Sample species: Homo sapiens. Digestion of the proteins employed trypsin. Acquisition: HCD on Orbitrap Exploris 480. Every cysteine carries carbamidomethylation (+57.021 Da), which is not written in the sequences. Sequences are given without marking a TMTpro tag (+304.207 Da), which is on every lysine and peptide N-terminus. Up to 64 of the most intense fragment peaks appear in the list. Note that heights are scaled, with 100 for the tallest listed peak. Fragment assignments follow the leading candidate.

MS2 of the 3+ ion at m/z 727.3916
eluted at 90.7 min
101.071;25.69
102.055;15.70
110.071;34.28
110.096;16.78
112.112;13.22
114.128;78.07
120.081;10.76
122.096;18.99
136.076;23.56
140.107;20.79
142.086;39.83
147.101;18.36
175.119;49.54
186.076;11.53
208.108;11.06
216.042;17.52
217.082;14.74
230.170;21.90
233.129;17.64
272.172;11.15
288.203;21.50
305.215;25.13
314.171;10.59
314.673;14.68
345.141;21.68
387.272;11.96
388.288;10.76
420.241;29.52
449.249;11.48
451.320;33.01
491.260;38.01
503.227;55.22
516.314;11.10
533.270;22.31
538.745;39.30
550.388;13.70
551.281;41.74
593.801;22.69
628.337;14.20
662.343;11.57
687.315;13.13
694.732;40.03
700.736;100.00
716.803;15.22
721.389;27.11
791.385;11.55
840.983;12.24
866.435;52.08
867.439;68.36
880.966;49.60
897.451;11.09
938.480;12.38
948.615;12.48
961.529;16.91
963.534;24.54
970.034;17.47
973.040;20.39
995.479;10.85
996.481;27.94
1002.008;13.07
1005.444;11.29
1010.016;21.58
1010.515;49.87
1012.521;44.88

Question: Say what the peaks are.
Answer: 175.119 -> y1 | 288.203 -> y2 | 387.272 -> y3 | 516.314 -> y4 | 948.615 -> y5 | 880.966 -> y12²⁺ | 420.241 -> b1 | 662.343 -> b4 | 791.385 -> b5 | 897.451 -> b10²⁺ | 938.480 -> b11-NH3²⁺ | 694.732 -> prec-H3PO4³⁺ | 721.389 -> prec-H2O³⁺ | 101.071 -> imm(Q) | 102.055 -> imm(E) | 136.076 -> imm(Y) | 216.042 -> imm(Y(ph)) | 305.215 -> tag ion

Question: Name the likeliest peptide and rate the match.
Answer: DGGQEY[Phospho]VVKEVLR [secure, 99%]

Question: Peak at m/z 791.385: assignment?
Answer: The signal at m/z 791.385 corresponds to b5, namely the first 5 residues (DGGQE), charge 1+.

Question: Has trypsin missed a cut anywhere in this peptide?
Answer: Missed cleavages: 1; C-terminal to K9.

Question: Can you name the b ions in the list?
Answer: b1, b4, b5 and b10.